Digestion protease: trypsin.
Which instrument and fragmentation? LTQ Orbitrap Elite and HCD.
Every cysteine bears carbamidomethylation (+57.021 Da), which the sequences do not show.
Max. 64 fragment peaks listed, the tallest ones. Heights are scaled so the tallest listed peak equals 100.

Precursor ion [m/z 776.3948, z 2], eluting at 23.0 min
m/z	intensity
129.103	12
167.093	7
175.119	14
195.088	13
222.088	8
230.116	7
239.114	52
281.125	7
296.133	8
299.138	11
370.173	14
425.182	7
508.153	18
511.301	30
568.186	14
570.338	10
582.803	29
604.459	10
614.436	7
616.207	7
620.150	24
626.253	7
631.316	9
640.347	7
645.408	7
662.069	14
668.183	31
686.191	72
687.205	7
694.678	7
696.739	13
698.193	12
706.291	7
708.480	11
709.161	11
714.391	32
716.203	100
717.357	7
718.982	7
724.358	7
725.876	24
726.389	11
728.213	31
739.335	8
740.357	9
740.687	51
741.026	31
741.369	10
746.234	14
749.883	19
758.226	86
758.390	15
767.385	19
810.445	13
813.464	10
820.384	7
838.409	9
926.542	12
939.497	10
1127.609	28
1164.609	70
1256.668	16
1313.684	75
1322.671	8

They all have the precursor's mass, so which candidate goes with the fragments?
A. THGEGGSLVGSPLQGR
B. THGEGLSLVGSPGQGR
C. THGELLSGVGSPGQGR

Choose A, THGEGGSLVGSPLQGR. Matched b and y ions by option: 16 for A, 8 for B and 8 for C.

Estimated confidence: 99%
Annotation:
y1	175.119
y5	570.338
y7	714.391
y8	813.464
y9	926.542
y12	1127.609
y13	1256.668
y14	1313.684
y15^2	725.876
b2	239.114
b3	296.133
b4	425.182
b7	626.253
b8	739.335
b8^2	370.173
b9	838.409
y6-17	640.347
y15-17^2	717.357
b9-18	820.384
precursor-18^2	767.385